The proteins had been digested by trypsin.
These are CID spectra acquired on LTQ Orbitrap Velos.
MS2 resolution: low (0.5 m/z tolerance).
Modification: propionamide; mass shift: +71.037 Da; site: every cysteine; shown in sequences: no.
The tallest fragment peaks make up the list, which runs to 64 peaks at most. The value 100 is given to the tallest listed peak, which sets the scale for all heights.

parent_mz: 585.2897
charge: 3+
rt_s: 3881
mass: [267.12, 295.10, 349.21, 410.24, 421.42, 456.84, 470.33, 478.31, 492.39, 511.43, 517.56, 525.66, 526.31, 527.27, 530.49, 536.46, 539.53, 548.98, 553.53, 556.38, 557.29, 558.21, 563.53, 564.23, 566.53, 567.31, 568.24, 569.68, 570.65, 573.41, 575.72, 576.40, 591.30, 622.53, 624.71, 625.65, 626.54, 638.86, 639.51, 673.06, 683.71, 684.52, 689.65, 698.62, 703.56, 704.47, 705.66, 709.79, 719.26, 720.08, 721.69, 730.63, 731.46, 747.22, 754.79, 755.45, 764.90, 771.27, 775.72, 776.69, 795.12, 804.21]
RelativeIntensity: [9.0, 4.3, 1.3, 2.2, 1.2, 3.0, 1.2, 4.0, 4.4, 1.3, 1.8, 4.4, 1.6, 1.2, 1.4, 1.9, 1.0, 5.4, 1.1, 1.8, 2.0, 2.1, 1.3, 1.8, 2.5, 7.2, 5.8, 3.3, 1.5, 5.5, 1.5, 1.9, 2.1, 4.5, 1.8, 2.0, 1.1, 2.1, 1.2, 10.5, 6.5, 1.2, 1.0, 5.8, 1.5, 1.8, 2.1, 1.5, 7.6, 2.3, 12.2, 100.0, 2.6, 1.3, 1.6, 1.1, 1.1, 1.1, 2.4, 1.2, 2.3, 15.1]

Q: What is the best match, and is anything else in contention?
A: FFDTM[Oxidation]IAAHLLESSR (prob. 99%)

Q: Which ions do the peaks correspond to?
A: {"y13++": 730.63, "y14++": 804.21, "y13-H2O++": 721.69, "y12++": 673.06, "a2": 267.12, "y10++": 548.98, "y11++": 622.53, "y9++": 492.39, "b2": 295.10, "y4": 478.31, "y8++": 456.84, "b3": 410.24, "b11++": 638.86, "y5": 591.30}

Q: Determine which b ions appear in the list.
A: b2, b3 and b11.

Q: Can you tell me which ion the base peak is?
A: For m/z 730.63, the assignment is y13++: the last 13 residues (DTMIAAHLLESSR), charge 2+.